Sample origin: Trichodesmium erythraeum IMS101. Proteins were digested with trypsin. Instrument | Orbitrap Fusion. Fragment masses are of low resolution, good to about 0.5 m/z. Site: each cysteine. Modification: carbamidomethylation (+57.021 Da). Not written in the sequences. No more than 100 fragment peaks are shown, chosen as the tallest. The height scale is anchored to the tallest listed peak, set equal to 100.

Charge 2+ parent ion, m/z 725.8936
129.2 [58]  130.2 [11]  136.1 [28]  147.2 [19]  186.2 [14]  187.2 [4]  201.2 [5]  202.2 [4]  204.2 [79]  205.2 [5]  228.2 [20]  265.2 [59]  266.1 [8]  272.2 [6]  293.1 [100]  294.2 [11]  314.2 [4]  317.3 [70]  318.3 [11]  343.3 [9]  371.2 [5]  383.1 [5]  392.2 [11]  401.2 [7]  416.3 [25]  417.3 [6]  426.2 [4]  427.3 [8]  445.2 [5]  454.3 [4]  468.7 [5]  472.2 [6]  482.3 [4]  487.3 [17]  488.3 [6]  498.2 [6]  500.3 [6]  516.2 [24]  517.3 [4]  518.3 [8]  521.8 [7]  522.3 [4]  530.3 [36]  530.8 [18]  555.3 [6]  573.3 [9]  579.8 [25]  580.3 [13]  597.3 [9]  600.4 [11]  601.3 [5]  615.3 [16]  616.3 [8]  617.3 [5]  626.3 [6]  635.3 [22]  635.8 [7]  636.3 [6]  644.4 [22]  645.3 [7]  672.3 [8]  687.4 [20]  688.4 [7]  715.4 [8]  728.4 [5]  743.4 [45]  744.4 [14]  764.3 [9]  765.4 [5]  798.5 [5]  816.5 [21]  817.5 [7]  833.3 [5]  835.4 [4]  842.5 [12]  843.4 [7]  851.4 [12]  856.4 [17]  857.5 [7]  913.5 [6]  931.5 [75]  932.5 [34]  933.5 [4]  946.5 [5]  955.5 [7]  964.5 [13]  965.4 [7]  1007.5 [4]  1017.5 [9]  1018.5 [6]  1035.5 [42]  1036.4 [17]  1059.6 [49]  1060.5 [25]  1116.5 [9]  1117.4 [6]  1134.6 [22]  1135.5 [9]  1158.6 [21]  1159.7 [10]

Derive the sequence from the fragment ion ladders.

The 2+ precursor ion, m/z 725.8936, has neutral mass 1449.773 Da.

y ions in order from the C-terminus, measured from water plus a proton (19.018):
y1 147.2: +128.2 = K/Q
y2 204.2: +57.0 = G
y3 317.3: +113.1 = L/I
y4 416.3: +99.0 = V
y5 487.3: +71.0 = A
y6 600.4: +113.1 = L/I
y7 687.4: +87.0 = S
y8 816.5: +129.1 = E
y9 931.5: +115.0 = D
y10 1059.6: +128.1 = K/Q
y11 1158.6: +99.0 = V
From the final y ion to the whole peptide (MH+): 292.2 = a mass that would fit E + Y

Take a proton (1.007) as the start and read the b series from the N-terminus:
b2 293.1: +292.1 = a mass that would fit E + Y
b3 392.2: +99.1 = V
b5 635.3: +243.1 = a mass that would fit D + K/Q, or E + N, or G + W, or R + S
b6 764.3: +129.0 = E
b7 851.4: +87.1 = S
b8 964.5: +113.1 = L/I
b9 1035.5: +71.0 = A
b10 1134.6: +99.1 = V
Taking water and the last b ion from MH+ leaves 298.2 = unidentified residues

Putting the steps together: [gap 292.1]V(K/Q)DESLAVLG(K/Q). This is not a full sequence. L stands for leucine or isoleucine, which have the same mass.

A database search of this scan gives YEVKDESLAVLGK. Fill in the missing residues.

- YE: calculated 292.106, observed 292.1
Calculated mass 1449.772 Da; observed 1449.773 Da.

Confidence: near certain
Ions assigned: b2 (293.1), y2 (204.2), y9 (931.5), y3 (317.3), a2 (265.2), y1-H2O (129.2), y10 (1059.6), b9 (1035.5), y10++ (530.3), y9 M+1 (932.5), y4 (416.3), y11++ (579.8), y10 M+1 (1060.5), b5 (635.3), b10 (1134.6), y8 (816.5), y11 (1158.6), y7 (687.4), y1 (147.2), b9 M+1 (1036.4), y5 (487.3), y2-H2O (186.2), b8 (964.5), b7 (851.4), b3 (392.2), y6 (600.4), y11 M+1 (1159.7), b10-H2O (1116.5), b10 M+1 (1135.5), b9-H2O (1017.5), b6 (764.3), b9++ (518.3), y7 M+1 (688.4), b8 M+1 (965.4), y8 M+1 (817.5), y4 M+1 (417.3), y5 M+1 (488.3), y9-H2O (913.5), y6 M+1 (601.3), b7-H2O (833.3), b8-H2O (946.5), b6 M+1 (765.4), y8-H2O (798.5), a9 (1007.5)